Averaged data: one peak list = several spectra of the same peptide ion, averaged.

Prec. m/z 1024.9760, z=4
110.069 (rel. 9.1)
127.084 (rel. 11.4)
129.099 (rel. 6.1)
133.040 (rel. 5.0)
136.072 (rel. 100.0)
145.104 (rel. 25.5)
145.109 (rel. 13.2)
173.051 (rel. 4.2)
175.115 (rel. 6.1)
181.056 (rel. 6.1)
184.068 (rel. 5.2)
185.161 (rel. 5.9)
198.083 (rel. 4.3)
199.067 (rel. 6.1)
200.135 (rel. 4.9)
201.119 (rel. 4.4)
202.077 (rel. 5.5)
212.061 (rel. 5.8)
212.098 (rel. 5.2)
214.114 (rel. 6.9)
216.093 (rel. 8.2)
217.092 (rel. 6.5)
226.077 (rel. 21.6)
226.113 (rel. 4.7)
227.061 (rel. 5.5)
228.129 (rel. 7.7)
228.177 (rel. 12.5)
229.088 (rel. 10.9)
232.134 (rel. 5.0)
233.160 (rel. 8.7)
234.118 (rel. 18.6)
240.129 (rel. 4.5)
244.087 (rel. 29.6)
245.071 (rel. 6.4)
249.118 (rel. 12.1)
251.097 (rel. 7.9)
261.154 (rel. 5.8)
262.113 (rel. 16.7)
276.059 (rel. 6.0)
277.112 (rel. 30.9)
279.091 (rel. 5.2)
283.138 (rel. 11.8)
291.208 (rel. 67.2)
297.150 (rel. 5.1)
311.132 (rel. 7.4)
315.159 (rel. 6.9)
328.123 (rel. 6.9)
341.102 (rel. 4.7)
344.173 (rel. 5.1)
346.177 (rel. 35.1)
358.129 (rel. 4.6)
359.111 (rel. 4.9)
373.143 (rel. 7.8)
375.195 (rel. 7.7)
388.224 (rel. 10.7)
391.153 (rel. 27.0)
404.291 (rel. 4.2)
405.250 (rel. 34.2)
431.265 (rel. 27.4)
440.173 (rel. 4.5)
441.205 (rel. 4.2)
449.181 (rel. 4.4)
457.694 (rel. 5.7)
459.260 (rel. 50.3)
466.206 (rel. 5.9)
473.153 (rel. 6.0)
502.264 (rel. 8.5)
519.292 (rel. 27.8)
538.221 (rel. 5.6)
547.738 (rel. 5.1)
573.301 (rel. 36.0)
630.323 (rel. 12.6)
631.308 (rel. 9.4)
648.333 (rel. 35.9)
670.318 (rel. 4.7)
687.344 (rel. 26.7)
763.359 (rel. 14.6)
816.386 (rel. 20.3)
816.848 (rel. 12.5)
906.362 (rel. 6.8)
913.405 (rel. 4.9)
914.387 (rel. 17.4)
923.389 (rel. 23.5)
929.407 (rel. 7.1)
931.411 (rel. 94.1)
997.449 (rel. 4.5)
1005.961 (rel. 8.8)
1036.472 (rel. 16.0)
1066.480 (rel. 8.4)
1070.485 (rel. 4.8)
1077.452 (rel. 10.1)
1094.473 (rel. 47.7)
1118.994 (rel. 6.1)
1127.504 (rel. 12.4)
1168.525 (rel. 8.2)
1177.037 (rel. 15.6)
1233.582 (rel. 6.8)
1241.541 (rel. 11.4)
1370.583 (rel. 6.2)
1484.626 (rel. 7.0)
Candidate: [iTRAQ4plex]-SNINNEDYFENFIVNENNNFRDTIIC[Carbamidomethyl]DENNK[iTRAQ4plex]
Confidence: 0.99
Modified residues: an iTRAQ 4-plex tag on the N-terminus, carbamidomethylation on C26 and an iTRAQ 4-plex tag on K31; Elemental formula: C169[13C]6H262N48[15N]2O62S; Intensity explained: 85%; Residues the ladder does not order: N17-I24
What each peak is:
- C(cam) immonium, 133.04
- Y immonium, 136.07
- cleaved tag, 145.11
- int NI-CO, 200.14
- int VN, 214.11
- int NE-CO, 216.09
- int NE-H2O, 226.08
- int ED-H2O, 227.06
- int NI, 228.13
- int NN, 229.09
- b(1), 232.13
- int FI-CO, 233.16
- int NF-CO, 234.12
- int NE, 244.09
- int ED, 245.07
- int FE-CO, 249.12
- int DY-CO, 251.10
- int FI, 261.15
- int NF, 262.11
- int C[Carbamidomethyl]D, 276.06
- int FE, 277.11
- int DY, 279.09
- int YF-CO, 283.14
- y(1), 291.21
- int YF, 311.13
- int NED-H2O, 341.10
- b(2), 346.18
- int NNE, 358.13
- int NED, 359.11
- int FEN-H2O, 373.14
- int NFI, 375.20
- y(2)-NH3, 388.22
- int FEN, 391.15
- y(2), 405.25
- a(3), 431.27
- int YFE, 440.17
- b(3), 459.26
- int NNED, 473.15
- y(3)-NH3, 502.26
- y(3), 519.29
- int FENF, 538.22
- b(4), 573.30
- y(4)-H2O, 630.32
- y(4)-NH3, 631.31
- y(4), 648.33
- b(5)-NH3, 670.32
- b(5), 687.34
- y(5), 763.36
- b(6), 816.39
- y(6)-NH3, 906.36
- b(7)-H2O, 913.41
- b(7)-NH3, 914.39
- y(6), 923.39
- b(7), 931.41
- y(15)-NH3++, 997.45
- y(15)++, 1005.96
- y(7), 1036.47
- a(8), 1066.48
- y(16)++, 1070.49
- b(8)-NH3, 1077.45
- b(8), 1094.47
- y(17)-NH3++, 1118.99
- y(17)++, 1127.50
- y(18)-NH3++, 1168.53
- y(18)++, 1177.04
- y(19)++, 1233.58
- b(9), 1241.54
- b(10), 1370.58
- b(11), 1484.63

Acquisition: Derived from Plasmodium falciparum. Tandem mass spectra were obtained by HCD.